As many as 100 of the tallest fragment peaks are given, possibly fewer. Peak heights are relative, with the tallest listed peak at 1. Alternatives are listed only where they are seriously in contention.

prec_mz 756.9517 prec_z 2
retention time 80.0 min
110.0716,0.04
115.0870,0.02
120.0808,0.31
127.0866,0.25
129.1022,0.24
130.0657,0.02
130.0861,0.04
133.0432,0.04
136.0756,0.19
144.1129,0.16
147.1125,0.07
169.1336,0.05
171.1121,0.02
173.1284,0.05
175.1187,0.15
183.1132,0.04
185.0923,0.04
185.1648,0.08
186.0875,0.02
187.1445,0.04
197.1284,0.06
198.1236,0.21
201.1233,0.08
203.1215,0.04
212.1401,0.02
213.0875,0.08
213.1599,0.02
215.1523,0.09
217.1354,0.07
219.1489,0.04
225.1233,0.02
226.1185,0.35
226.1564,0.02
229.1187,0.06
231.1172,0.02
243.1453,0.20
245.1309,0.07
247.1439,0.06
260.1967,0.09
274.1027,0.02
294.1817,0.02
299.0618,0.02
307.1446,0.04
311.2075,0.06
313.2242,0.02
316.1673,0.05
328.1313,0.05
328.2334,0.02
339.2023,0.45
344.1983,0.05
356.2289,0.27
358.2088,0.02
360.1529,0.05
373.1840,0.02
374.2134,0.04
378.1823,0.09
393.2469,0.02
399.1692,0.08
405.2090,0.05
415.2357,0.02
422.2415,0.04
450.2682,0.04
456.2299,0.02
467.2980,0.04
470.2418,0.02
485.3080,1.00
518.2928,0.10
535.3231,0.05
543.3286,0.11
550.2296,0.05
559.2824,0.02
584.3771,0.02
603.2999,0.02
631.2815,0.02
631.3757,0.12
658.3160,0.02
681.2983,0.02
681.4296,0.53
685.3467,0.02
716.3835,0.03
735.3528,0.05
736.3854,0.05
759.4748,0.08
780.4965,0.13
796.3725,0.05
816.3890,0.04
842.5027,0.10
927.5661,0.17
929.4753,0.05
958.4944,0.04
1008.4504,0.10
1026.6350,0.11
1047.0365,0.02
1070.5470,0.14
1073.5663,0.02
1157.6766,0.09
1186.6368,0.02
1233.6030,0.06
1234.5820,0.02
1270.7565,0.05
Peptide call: K[+43.0058]AIMVFVPVPQLK
Estimated confidence: 90%
Modifications: carbamylation on K1
Calculated mass: 1511.8898 Da
Matched intensity: 61%
Backbone bonds with an ion: 10 of 12
Source protein: 40S ribosomal protein S7 (DPMN_084510, A0A9D3YB52)
Protein positions: 57-69
Taxon: Dreissena polymorpha
Observed mass: 1511.889 Da
Order taken from the database: K1-A2, P10-Q11
Matched peaks:
120.0808  F immonium
129.1022  y1-H2O
130.0861  y1-NH3
144.1129  a1
147.1125  y1
169.1336  int(VP-CO)
197.1284  int(VP)
203.1215  int(MV-CO)
215.1523  a2
217.1354  int(IM-CO)
219.1489  int(VF-CO)
226.1185  b2-NH3
231.1172  int(MV)
243.1453  b2
245.1309  int(IM)
247.1439  int(VF)
260.1967  y2
294.1817  int(PVP)
316.1673  int(AIM)
328.2334  a3
339.2023  b3-NH3
344.1983  int(IMV)
356.2289  b3
378.1823  int(MVF)
393.2469  int(VPVP)
415.2357  int(AIMV)
422.2415  int(PVPQ)
467.2980  y4-H2O
470.2418  b4-NH3
485.3080  y4
535.3231  int(PVPQL)
584.3771  y5
681.4296  y6
716.3835  b6-NH3
780.4965  y7
927.5661  y8
1026.6350  y9
1157.6766  y10
1270.7565  y11

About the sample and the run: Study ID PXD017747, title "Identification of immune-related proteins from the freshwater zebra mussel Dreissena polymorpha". The sample comes from Dreissena polymorpha. The protein sample was treated with trypsin for digestion. Analysis was carried out on Q Exactive HF.